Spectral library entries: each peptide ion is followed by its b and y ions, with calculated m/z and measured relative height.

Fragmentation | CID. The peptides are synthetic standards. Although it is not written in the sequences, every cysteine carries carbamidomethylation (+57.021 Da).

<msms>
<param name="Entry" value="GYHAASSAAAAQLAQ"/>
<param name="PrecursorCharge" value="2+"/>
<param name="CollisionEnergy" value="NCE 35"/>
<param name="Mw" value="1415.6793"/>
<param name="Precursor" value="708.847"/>
<mz>635.8124 1270.6174 600.2938 958.4377 887.4006 601.3304 1086.4963 1199.5803 816.3635 459.2562 530.2933 543.7518 672.3675 331.1976 479.7225 500.2252 745.3264 587.2573 218.1135 674.2892 830.4366 917.4687 429.1881 444.2039 743.4046 988.5058 358.1510 598.8046 680.3362 1059.5430 408.6854</mz>
<intensity>100 71 65 56 53 50 50 50 31 22 22 18 17 14 12 11 11 10 8 7 6 6 5 4 3 3 2 2 2 2 1</intensity>
<assignment>"b14^2" "b14" "b13^2" "b11" "b10" "y6" "b12" "b13" "b9" "y4" "y5" "b12^2" "y7" "y3" "b11^2" "b5" "b8" "b6" "y2" "b7" "y9" "y10" "b4" "b10^2" "y8" "y11" "b3" "y13^2" "y14^2" "y12" "b9^2"</assignment>
</msms>

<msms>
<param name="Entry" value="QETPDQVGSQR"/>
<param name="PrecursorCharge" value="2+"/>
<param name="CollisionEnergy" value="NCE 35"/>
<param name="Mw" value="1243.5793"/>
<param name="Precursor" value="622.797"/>
<mz>447.2310 443.7225 886.4377 546.2994 494.2463 987.4854 359.1561 674.3580 258.1085 390.2096 303.1775 571.2358 789.3849 798.3629 558.7676 699.2944</mz>
<intensity>100 93 47 35 28 28 14 14 12 9 5 5 5 5 2 2</intensity>
<assignment>"y4" "y8^2" "y8" "y5" "y9^2" "y9" "b3" "y6" "b2" "y3" "y2" "b5" "y7" "b7" "y10^2" "b6"</assignment>
</msms>

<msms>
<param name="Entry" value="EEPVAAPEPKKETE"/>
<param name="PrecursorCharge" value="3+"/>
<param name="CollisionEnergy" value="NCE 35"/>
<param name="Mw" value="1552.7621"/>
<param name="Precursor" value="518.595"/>
<mz>648.3457 550.2852 479.2480 506.2457 599.8193 731.3934 259.0925 653.3379 712.8670</mz>
<intensity>100 86 38 24 19 19 10 5 5</intensity>
<assignment>"y12^2" "y10^2" "y8^2" "y4" "y11^2" "y6" "b2" "b12^2" "y13^2"</assignment>
</msms>